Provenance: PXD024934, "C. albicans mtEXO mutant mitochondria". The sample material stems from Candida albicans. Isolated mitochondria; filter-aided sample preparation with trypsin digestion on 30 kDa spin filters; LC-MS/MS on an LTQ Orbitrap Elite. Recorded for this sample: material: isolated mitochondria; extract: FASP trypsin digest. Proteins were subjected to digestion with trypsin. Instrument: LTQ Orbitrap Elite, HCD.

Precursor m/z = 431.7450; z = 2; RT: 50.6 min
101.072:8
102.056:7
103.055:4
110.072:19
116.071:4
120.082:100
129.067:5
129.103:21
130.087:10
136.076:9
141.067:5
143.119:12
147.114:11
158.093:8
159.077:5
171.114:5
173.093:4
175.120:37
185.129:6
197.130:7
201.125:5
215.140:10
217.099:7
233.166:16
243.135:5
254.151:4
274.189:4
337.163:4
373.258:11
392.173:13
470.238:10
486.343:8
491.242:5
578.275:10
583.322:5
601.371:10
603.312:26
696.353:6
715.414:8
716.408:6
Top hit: FNDIVVR 0.99
Mods: none | Molecular formula: C39H63N11O11 | Monoisotopic mass: 861.4709 Da | Precursor mass error: +5.3 ppm | Protein match: Cullin (CDC53, Q5AJB7) | Residues: 370-376 | Protein's organism: Candida albicans
Annotated peaks:
imm F	120.082
y1-NH3	158.093
y1	175.120
y2	274.189
y3	373.258
y4	486.343
y5	601.371
y6	715.414